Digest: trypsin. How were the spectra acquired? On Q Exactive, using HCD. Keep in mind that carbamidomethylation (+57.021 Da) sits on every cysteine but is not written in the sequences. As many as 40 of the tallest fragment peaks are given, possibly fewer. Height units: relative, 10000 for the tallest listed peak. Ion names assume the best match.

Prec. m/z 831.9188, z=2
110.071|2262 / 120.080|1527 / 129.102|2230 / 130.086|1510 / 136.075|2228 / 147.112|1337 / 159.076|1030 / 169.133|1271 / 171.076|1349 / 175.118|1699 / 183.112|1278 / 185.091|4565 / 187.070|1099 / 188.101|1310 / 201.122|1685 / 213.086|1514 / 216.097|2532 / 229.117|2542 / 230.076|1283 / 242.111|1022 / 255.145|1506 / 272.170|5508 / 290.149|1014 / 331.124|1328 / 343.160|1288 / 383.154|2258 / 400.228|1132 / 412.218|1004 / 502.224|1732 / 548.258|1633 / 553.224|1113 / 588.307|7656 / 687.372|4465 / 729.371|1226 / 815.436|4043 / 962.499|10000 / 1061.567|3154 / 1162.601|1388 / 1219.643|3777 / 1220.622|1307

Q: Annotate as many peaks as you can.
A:
m/z 962.499: y8
m/z 588.307: y5
m/z 272.170: y2
m/z 687.372: y6
m/z 815.436: y7
m/z 1219.643: y11
m/z 1061.567: y9
m/z 229.117: b2
m/z 216.097: int. NT
m/z 175.118: y1
m/z 201.122: a2
m/z 120.080: imm. F
m/z 255.145: y2-17
m/z 331.124: int. DNT
m/z 188.101: int. NT-28
m/z 343.160: b3
m/z 230.076: int. DN
m/z 400.228: y3
m/z 159.076: int. TG

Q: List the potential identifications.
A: IDNTGTVFQVSTQPR, fairly confident, 90%

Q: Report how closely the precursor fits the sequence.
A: The calculated m/z is 831.9259, so the error is -8.6 ppm.

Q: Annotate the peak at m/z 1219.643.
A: m/z 1219.643 is assigned as y11, that is, the last 11 residues (GTVFQVSTQPR), charge 1+.

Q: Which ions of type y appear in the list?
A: y1, y2, y3, y5, y6, y7, y8, y9 and y11.

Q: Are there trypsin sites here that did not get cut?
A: None were missed.